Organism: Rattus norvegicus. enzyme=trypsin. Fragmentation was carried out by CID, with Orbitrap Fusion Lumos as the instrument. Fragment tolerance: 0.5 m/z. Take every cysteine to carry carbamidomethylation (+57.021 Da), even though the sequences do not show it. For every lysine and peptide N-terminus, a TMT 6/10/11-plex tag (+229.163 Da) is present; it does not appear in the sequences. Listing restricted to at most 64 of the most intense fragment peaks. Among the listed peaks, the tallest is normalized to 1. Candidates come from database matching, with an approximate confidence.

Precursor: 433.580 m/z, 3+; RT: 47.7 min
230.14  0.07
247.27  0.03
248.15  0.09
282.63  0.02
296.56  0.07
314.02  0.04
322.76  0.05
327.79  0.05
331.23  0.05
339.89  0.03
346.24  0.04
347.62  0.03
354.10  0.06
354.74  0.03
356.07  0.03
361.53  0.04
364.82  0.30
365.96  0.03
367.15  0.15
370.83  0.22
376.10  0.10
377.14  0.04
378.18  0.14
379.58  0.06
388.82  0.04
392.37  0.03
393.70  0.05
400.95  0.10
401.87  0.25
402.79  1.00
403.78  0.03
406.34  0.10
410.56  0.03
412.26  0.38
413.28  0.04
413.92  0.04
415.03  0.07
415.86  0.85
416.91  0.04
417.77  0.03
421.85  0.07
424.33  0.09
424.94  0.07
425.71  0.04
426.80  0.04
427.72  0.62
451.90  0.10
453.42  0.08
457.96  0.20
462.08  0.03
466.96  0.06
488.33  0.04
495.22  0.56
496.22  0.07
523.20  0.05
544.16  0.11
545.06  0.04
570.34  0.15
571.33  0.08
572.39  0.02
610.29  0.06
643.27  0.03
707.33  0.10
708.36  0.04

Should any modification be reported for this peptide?
Yes, it is modified: oxidation on M6.

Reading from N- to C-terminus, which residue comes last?
Lysine, written K.

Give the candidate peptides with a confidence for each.
HQPPSM(+15.99)K, probability 95%

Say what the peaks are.
248.15: b2 2+
367.15: b1
376.10: y1
402.79: y5 2+
427.72: prec-H2O 3+
495.22: b2
496.22: b2 M+1
523.20: y2
610.29: y3
707.33: y4
708.36: y4 M+1

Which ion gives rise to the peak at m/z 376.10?
Assignment for m/z 376.10: y1, i.e. the last residue (K), charge 1+.

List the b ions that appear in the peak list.
b1 and b2.